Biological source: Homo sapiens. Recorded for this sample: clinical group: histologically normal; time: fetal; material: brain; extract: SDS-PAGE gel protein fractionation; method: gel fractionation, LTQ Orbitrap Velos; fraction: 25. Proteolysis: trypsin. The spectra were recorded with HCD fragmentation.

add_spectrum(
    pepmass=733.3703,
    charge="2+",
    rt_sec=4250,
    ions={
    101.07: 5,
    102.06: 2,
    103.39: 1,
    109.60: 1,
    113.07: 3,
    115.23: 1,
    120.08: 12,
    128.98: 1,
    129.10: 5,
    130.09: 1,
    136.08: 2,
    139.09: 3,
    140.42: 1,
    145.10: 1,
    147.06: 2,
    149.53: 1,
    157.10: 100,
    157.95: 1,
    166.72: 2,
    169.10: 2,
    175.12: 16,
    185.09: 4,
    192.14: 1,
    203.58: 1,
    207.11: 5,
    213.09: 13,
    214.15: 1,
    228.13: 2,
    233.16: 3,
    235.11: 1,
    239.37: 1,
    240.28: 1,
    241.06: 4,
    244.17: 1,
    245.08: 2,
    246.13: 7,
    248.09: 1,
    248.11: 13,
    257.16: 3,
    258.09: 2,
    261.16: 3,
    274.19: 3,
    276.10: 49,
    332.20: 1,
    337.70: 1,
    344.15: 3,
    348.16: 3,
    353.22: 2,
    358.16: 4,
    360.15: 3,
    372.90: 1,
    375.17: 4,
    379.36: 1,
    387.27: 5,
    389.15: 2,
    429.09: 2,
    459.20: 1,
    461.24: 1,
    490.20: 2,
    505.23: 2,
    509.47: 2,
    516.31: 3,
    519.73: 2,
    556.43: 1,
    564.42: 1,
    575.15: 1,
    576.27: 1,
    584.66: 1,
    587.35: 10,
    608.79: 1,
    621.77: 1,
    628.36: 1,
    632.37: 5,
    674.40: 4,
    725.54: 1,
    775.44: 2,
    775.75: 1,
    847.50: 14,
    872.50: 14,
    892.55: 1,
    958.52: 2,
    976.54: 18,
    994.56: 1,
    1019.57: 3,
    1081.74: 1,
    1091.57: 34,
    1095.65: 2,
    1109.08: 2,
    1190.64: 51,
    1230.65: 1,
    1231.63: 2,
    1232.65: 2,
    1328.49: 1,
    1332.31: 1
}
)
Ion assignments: y1 (175.12) | y2 (274.19) | y3 (387.27) | y4 (516.31) | y5 (587.35) | y7 (847.50) | y8 (976.54) | y9 (1091.57) | y10 (1190.64) | b2 (276.10) | b3 (375.17) | b4 (490.20) | y2-NH3 (257.16) | b2-H2O (258.09) | a2 (248.11) | LF-CO internal (233.16) | DE internal (245.08) | LF internal (261.16) | VDE internal (344.15) | FAE internal (348.16) | DEL internal (358.16) | DELF internal (505.23) | imm. E (102.06) | imm. F (120.08)
Assignment: [+43.0058]-TMVDELFAEIVR
Match confidence: firm
Alternatives: nothing close
Chemical formula: C64H104N16O21S | Precursor mass error: -1.5 ppm | Protein: Ras-related protein Rap-2a (RAP2A, P10114) | Location: 151-162 | Measured neutral mass: 1464.726 Da